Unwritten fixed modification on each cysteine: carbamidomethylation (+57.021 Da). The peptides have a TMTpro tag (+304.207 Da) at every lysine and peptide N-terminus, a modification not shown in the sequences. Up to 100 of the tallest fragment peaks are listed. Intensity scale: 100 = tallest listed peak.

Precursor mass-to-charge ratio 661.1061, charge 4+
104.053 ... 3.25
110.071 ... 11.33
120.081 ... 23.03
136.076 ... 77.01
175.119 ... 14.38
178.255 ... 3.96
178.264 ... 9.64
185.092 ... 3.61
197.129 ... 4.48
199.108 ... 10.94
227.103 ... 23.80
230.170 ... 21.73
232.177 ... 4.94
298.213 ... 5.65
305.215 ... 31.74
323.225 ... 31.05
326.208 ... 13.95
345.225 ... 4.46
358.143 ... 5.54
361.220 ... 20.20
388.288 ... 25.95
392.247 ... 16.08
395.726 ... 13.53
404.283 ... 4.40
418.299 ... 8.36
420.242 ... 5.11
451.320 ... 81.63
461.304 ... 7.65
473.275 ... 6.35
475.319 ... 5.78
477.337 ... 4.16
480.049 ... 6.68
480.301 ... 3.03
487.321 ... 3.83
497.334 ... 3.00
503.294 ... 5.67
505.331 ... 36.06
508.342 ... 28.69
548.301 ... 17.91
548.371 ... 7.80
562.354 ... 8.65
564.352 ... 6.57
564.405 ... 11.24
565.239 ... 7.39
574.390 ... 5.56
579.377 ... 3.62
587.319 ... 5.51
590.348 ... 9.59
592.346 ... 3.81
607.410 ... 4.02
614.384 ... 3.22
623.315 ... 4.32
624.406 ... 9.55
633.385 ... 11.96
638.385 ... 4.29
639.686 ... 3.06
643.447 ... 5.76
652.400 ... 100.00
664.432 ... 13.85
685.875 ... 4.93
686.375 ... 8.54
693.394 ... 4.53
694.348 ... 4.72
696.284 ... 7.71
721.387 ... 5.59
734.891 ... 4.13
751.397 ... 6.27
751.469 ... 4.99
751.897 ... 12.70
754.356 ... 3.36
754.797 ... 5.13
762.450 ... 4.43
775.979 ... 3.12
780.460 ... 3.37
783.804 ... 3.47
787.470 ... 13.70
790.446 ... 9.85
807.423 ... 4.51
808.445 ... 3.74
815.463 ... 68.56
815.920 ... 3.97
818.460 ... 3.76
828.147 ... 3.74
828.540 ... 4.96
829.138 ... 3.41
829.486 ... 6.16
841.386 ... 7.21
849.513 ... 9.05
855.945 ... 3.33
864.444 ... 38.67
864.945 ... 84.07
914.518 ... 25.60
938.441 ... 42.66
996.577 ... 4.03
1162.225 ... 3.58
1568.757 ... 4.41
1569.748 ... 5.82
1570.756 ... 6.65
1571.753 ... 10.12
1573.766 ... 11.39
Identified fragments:
104.053 Imm-M
120.081 Imm-F
136.076 Imm-Y
175.119 y(1)
305.215 whole tag
358.143 int. PEM
361.220 y(3)
392.247 b(1)
477.337 a(2)
487.321 b(2)-H2O
505.331 b(2)
623.315 y(5)
624.406 a(3)
652.400 b(3)
685.875 y(9) 2+
693.394 int. EMK
751.397 y(10) 2+
754.356 y(6)
787.470 a(4)
790.446 int. PEMK
815.463 b(4)
815.920 y(11) 2+
841.386 y(7)
864.444 y(12) 2+
938.441 y(8)
Best hit: SIFYVPEMKPSMFDVSR
How sure: firm
Mods: only the fixed ones
Chemical formula: C109[13C]14H191N23[15N]4O32S2
Monoisotopic mass: 2640.3941 Da
Precursor mass error: +0.5 ppm
Bonds covered: 14 of 16
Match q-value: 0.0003
Source protein: Heat shock protein 75 kDa, mitochondrial (Trap1, Q9CQN1)
Residues: 343-359
Precursor neutral mass: 2640.395 Da
Stretches of unproven order: F13-D14, V15-S16

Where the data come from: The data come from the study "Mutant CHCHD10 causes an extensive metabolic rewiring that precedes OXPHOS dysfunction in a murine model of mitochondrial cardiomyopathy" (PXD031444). Sample from Mus musculus. Protease for the digest: trypsin. Spectra were recorded on Orbitrap Fusion Lumos using HCD fragmentation.